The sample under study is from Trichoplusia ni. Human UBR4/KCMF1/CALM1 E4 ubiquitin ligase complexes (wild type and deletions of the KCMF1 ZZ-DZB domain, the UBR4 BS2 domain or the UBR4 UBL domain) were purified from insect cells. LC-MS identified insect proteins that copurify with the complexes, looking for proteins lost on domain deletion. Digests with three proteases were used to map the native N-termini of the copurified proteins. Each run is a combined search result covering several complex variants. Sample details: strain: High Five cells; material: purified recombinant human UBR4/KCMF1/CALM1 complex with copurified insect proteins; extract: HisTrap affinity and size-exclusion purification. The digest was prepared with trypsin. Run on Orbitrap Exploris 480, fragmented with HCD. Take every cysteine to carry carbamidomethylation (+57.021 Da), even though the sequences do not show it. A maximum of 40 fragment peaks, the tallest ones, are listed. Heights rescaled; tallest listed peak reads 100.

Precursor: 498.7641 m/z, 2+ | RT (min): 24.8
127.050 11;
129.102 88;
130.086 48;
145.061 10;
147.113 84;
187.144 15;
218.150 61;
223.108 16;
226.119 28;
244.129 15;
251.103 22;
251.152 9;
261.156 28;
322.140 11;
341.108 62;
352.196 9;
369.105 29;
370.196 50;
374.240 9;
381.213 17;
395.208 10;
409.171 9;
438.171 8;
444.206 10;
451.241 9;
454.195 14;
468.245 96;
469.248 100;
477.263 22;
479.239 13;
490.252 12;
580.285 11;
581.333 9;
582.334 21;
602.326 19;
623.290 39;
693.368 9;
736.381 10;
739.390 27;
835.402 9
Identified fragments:
m/z 147.113: y1 +K
m/z 261.156: y2 +N
m/z 374.240: y3 +I
m/z 602.326: y5 +NN
m/z 739.390: y6 +H
m/z 370.196: y6++
m/z 145.061: b1 +(carb)-T
m/z 395.208: b3 +LH
m/z 623.290: b5 +NN
m/z 736.381: b6 +I
m/z 129.102: y1-H2O
m/z 130.086: y1-NH3
m/z 244.129: y2-NH3
m/z 490.252: parent-NH3++
m/z 479.239: internal-LHNN
ID: (carb)-TLHNNINK
P(correct): 90%
Chemical formula: C41H69N15O14
Monoisotopic mass: 995.5148 Da
Precursor error: -1.2 ppm
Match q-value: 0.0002
Species: Trichoplusia ni